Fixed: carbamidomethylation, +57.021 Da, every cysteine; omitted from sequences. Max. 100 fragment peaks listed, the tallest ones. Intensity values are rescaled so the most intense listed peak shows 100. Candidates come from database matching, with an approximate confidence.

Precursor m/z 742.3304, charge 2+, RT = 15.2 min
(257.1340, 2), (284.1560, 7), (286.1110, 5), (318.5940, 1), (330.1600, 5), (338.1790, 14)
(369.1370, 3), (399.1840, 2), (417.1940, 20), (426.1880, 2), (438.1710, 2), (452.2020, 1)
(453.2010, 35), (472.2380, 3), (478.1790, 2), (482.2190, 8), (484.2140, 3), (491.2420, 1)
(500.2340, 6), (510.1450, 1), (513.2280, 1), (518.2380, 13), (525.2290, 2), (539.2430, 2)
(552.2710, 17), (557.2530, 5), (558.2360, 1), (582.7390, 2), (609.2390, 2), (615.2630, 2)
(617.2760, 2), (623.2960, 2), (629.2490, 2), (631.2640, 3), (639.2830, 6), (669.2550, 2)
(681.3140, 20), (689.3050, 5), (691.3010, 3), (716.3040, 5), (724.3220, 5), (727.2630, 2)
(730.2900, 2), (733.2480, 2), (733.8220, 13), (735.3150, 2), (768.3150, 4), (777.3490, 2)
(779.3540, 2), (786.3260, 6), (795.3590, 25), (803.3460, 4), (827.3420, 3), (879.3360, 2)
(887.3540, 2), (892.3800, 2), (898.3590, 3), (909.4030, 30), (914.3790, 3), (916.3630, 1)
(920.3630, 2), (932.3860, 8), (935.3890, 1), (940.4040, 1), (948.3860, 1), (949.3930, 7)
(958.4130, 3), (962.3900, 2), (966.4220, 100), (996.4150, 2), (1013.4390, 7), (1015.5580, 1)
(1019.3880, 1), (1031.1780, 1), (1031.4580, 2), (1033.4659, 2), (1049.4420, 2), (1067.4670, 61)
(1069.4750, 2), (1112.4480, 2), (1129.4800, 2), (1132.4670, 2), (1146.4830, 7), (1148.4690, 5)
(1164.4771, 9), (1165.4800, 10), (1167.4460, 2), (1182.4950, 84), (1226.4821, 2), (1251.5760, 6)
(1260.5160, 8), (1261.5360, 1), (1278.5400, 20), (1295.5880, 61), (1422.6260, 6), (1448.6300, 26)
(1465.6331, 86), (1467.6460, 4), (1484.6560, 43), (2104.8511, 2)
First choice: STIDTGNNEVDYR
Match confidence: 99%
Could also be: n/a
Mods: none; Calculated monoisotopic mass: 1482.6587 Da; Precursor error: -8.4 ppm; Backbone bonds with an ion: 10 of 12; Residues the ladder does not order: S1-T2, Y12-R13
Fragment ions:
mz,ion
284.1560,b3-H2O
286.1110,int GNN
338.1790,y2
399.1840,b4-H2O
417.1940,b4
453.2010,y3
500.2340,b5-H2O
518.2380,b5
525.2290,y9-H2O++
552.2710,y4
557.2530,b6-H2O
582.7390,y10-H2O++
639.2830,y11-H2O++
681.3140,y5
689.3050,b7
733.8220,precursor-NH3++
777.3490,y6-H2O
786.3260,b8-NH3
795.3590,y6
803.3460,b8
892.3800,y7-NH3
909.4030,y7
914.3790,b9-H2O
932.3860,b9
949.3930,y8-NH3
966.4220,y8
1013.4390,b10-H2O
1031.4580,b10
1067.4670,y9
1146.4830,b11
1164.4771,y10-H2O
1165.4800,y10-NH3
1182.4950,y10
1278.5400,y11-NH3
1295.5880,y11

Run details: Species: Periconia digitata. The digesting enzyme was trypsin. Spectra from timsTOF Pro.